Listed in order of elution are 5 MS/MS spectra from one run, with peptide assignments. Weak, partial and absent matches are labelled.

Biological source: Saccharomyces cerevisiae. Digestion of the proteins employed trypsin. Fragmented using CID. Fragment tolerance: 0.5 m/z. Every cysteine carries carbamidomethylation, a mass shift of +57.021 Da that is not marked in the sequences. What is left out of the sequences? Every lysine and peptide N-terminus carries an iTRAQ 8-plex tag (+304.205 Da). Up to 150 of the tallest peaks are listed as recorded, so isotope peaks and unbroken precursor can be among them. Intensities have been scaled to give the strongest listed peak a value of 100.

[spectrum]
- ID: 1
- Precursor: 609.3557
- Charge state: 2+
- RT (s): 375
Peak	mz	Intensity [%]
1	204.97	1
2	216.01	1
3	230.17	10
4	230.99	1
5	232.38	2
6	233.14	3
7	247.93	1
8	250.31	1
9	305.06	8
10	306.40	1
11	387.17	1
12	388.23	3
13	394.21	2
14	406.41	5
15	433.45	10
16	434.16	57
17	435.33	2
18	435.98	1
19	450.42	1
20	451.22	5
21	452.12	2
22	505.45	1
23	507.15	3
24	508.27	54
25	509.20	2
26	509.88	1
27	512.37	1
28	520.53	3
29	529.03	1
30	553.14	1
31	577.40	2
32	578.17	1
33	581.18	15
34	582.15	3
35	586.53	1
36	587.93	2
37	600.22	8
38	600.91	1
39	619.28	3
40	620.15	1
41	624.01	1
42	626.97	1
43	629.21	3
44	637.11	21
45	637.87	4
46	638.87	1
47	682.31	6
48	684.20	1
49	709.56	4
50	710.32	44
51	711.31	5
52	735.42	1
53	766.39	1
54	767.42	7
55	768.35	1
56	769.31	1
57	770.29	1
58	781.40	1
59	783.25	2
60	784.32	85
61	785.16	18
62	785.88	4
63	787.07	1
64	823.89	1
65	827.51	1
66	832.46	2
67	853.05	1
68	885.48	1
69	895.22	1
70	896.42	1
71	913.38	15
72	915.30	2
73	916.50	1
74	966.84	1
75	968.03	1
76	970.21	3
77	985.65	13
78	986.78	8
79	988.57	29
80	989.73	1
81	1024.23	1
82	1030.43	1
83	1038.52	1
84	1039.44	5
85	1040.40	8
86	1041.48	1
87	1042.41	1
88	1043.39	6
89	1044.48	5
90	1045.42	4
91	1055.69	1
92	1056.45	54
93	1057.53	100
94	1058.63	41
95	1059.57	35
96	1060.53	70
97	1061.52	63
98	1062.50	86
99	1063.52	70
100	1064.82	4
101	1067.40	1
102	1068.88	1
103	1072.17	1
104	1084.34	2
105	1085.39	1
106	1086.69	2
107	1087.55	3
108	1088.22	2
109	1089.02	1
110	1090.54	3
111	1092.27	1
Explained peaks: no assignments
Best hit: no confident match
Precursor neutral mass: 1216.697 Da

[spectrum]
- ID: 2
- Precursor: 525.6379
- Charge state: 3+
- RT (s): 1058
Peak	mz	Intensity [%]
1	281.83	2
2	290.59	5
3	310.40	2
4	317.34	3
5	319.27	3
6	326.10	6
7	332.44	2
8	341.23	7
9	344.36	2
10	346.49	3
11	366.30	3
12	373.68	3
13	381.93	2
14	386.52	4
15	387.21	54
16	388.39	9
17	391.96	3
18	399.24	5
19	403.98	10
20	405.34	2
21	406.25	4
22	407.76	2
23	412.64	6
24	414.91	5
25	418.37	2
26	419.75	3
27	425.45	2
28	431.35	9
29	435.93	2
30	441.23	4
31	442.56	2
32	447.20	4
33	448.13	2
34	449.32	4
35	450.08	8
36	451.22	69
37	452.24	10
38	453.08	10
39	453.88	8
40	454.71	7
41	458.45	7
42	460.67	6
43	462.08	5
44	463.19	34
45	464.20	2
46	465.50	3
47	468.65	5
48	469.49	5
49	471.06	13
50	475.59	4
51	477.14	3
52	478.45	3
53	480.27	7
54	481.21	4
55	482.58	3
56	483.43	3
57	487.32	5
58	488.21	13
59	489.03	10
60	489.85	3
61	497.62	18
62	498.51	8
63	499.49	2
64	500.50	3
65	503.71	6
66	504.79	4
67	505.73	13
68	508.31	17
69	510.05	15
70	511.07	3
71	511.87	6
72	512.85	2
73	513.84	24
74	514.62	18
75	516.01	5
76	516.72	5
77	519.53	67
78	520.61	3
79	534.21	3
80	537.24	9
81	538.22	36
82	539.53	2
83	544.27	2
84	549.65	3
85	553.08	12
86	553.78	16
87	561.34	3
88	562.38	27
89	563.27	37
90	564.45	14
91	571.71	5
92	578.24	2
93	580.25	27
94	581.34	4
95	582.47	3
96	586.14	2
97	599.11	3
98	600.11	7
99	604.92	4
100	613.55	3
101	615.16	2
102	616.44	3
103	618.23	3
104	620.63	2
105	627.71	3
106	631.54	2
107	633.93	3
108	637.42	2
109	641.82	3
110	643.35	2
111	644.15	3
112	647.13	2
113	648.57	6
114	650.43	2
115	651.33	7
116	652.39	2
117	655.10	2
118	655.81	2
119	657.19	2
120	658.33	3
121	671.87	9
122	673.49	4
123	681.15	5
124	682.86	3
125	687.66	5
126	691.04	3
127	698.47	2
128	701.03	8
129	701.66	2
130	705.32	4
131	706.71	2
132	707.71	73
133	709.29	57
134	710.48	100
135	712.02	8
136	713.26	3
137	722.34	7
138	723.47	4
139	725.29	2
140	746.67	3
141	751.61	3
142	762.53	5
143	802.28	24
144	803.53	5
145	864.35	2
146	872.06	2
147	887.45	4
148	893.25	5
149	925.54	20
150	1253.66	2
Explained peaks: no assignments
Best hit: no peptide assigned
Precursor neutral mass: 1573.892 Da

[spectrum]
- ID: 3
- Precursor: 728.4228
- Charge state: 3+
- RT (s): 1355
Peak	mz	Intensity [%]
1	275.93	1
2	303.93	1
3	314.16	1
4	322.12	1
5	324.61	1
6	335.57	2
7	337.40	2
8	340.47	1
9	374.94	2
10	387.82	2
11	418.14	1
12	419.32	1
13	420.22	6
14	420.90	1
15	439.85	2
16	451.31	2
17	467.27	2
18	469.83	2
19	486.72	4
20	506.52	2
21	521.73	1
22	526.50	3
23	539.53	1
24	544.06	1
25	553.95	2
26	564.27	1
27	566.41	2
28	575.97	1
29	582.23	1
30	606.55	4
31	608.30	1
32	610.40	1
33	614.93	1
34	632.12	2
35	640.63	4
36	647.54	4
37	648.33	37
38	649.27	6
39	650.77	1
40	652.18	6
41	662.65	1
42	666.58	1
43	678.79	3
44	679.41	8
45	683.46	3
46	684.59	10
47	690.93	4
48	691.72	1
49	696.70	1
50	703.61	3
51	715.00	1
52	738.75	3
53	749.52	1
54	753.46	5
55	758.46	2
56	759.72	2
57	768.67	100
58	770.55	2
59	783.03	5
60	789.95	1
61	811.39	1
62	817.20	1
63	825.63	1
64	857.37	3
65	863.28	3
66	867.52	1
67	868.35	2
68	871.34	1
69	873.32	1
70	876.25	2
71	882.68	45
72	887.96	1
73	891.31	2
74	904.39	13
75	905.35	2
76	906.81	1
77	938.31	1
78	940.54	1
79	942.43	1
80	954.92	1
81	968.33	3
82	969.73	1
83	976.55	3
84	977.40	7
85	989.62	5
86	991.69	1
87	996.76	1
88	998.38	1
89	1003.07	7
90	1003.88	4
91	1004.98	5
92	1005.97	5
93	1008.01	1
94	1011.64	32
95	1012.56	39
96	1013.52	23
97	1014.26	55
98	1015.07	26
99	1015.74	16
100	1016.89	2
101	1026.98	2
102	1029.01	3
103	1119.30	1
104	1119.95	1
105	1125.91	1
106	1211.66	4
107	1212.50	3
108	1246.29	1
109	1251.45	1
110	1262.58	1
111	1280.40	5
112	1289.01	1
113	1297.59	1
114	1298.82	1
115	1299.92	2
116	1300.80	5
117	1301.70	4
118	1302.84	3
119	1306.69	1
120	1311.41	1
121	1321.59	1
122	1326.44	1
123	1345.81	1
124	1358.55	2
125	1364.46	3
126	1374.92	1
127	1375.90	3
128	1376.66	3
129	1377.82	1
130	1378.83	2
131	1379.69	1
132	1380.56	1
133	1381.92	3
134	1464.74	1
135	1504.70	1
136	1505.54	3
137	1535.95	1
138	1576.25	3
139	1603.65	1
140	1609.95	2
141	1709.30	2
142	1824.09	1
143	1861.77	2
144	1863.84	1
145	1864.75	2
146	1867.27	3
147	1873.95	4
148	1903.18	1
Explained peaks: b1 at 420.22; y1 at 451.31; b6^2+ at 486.72; y8^2+ at 606.55; b9^2+ at 640.63; b3 at 648.33; b3 isotope at 649.27; y3 at 679.41; y9^2+ at 684.59; y11^2+ at 768.67; y13^2+ at 882.68; y5 at 904.39; y5 isotope at 905.35; y8 at 1211.66; y8 isotope at 1212.50; b10 at 1376.66; b10 isotope at 1377.82
Best hit: DLDAPRPPLPQPMK
Conf.: favoured, 80%
Competing matches: none
Precursor neutral mass: 2182.247 Da

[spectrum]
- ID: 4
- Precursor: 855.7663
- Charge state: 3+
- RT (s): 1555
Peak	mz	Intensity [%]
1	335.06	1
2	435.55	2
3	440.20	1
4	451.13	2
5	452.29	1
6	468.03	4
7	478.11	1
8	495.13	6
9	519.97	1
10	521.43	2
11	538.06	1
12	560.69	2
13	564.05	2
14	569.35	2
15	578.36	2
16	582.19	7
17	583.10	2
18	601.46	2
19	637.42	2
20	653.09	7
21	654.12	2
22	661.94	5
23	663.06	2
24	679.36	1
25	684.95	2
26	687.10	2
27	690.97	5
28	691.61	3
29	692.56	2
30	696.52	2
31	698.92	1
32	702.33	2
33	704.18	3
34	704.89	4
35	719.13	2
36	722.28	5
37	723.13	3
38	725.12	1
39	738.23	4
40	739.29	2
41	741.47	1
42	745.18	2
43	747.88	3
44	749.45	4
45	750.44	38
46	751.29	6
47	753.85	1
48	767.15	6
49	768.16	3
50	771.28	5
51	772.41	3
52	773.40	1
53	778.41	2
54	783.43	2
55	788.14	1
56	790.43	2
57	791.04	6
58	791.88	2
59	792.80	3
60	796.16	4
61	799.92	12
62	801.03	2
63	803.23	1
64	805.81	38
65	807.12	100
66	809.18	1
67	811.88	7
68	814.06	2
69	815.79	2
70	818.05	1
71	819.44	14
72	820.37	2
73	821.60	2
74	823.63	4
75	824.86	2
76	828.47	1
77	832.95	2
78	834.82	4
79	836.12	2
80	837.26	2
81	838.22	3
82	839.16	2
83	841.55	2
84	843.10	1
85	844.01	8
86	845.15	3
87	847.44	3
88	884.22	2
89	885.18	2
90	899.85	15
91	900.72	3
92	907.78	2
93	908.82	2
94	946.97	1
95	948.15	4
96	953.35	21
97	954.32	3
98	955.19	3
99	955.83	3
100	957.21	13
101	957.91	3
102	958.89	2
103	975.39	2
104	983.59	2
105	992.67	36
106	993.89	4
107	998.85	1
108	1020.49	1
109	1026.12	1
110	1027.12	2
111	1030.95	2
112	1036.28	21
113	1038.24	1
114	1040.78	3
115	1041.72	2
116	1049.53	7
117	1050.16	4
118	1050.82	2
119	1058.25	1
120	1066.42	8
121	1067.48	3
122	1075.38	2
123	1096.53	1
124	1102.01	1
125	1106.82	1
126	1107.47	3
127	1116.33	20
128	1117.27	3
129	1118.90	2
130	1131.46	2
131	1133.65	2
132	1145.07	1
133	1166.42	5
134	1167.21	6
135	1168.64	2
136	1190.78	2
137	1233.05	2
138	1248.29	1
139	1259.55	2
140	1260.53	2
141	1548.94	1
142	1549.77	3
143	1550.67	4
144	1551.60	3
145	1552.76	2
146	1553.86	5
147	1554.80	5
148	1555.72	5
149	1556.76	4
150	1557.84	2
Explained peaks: no assignments
Best hit: no reliable match
Precursor neutral mass: 2564.277 Da

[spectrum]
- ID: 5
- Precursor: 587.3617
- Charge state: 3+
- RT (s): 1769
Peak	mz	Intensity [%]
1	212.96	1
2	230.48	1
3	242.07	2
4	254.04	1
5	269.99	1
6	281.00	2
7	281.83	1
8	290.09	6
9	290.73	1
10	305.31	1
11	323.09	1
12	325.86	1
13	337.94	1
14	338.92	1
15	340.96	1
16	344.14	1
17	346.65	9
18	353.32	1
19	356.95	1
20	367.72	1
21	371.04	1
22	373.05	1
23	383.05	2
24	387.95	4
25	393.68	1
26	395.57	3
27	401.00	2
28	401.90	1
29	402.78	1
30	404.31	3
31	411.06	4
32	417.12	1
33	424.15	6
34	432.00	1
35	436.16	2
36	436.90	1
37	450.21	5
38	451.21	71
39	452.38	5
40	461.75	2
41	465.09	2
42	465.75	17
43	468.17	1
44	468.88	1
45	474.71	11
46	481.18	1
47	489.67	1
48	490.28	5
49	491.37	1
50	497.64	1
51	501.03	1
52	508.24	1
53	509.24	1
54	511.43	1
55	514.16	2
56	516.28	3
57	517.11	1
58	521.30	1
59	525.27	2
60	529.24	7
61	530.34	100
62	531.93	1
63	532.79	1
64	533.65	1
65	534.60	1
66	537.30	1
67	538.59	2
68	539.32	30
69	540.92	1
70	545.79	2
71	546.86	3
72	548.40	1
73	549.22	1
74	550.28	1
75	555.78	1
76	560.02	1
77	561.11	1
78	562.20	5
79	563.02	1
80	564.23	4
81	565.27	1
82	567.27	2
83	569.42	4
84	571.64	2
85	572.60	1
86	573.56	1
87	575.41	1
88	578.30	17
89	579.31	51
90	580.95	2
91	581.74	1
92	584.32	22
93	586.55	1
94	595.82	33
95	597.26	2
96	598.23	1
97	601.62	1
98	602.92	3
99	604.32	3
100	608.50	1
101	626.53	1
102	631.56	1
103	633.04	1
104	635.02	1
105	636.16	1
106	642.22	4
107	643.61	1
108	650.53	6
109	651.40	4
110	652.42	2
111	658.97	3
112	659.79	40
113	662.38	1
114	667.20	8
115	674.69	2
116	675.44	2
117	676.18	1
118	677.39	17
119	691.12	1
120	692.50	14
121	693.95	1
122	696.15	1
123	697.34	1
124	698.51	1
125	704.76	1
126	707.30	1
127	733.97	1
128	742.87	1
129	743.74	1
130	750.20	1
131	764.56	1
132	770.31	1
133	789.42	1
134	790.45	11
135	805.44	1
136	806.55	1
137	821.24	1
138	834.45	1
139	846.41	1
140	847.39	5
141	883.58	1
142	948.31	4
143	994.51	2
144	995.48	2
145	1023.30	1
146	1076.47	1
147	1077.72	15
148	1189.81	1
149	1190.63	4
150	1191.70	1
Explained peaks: no assignments
Best hit: none found
Precursor neutral mass: 1759.063 Da